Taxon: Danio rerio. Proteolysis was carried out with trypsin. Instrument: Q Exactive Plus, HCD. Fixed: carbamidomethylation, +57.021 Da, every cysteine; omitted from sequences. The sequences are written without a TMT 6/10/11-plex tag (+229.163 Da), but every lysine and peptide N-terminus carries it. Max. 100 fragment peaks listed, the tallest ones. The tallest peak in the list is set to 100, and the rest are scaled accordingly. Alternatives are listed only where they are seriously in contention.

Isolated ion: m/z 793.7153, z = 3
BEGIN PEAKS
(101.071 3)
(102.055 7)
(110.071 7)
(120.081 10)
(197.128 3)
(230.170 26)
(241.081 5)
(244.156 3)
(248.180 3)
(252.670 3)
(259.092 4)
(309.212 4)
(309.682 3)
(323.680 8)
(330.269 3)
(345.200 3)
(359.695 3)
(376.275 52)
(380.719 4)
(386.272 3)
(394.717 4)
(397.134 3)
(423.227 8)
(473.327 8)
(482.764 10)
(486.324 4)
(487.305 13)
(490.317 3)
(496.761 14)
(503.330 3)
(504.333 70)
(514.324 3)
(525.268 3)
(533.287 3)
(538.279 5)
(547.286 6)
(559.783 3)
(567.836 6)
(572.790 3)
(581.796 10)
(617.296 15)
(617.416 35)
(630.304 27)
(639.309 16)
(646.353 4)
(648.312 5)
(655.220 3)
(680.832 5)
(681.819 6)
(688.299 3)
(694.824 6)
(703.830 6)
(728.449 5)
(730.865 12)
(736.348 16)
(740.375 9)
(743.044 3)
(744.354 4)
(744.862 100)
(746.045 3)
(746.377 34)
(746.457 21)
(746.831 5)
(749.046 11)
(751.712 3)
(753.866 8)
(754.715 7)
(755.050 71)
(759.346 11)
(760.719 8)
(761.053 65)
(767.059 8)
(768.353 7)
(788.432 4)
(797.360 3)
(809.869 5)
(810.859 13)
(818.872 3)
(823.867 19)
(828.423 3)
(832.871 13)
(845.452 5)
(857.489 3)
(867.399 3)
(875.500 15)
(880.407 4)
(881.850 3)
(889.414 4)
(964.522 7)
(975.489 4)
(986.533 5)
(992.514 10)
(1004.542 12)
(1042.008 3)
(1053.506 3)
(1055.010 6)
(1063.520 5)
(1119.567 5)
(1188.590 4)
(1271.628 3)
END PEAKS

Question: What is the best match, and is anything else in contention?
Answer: RMEAAGFTS[Phospho]DEEEIQK - highly likely; or RMEAAGFT[Phospho]SDEEEIQK - less likely

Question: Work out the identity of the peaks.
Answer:
mz,ion
101.071,Imm-Q
102.055,Imm-E
120.081,Imm-F
230.170,whole tag
241.081,int. EE-H2O
244.156,y2-NH3++
252.670,y2++
259.092,int. EE
309.212,y3++
323.680,b3++
376.275,y1
386.272,b1
394.717,b5++
423.227,b6++
486.324,y2-H2O
487.305,y2-NH3
496.761,b7++
504.333,y2
538.279,b8-H2O++
547.286,b8++
581.796,b9-H3PO4++
617.416,y3
639.309,b10-H3PO4++
646.353,b3
688.299,b10++
703.830,b11-H3PO4++
728.449,y4-H2O
746.457,y4
761.053,precursor-H3PO4+++
768.353,b12-H3PO4++
788.432,b5
828.423,b6-NH3
832.871,b13-H3PO4++
845.452,b6
857.489,y5-H2O
867.399,y13++
875.500,y5
889.414,b14-H3PO4++
964.522,a7
975.489,b7-NH3
986.533,y6-H2O
992.514,b7
1004.542,y6
1119.567,y7
1188.590,y8-H3PO4

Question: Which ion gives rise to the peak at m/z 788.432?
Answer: That's b5 at m/z 788.432, in other words the first 5 residues (RMEAA), charge 1+.